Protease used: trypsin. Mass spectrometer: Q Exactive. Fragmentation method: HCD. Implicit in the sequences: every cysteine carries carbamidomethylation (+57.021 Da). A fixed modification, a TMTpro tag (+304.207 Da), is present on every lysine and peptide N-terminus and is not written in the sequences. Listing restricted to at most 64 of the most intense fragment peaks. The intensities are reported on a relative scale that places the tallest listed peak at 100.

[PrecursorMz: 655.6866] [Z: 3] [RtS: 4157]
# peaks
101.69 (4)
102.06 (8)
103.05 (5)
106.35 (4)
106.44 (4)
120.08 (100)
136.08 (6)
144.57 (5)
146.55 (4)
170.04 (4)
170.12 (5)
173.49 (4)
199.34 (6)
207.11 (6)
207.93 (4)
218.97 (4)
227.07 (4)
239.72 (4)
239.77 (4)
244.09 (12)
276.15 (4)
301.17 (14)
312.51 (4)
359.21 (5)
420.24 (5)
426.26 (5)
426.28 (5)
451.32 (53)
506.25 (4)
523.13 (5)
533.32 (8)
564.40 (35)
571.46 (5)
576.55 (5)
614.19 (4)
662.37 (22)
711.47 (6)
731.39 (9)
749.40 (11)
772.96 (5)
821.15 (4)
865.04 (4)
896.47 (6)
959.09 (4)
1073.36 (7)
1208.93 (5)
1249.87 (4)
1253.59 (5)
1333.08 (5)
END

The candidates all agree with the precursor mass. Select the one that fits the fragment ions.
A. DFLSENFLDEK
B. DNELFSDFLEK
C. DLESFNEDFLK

Selected: C, DLESFNEDFLK. Match counts for b and y ions: 3 for A, 2 for B and 8 for C.

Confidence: very high
Marked peaks: 102.06 [imm. E] | 120.08 [imm. F] | 244.09 [internal NE] | 420.24 [b1] | 451.32 [y1] | 533.32 [b2] | 564.40 [y2] | 662.37 [b3] | 711.47 [y3] | 731.39 [b4-H2O] | 749.40 [b4] | 896.47 [b5]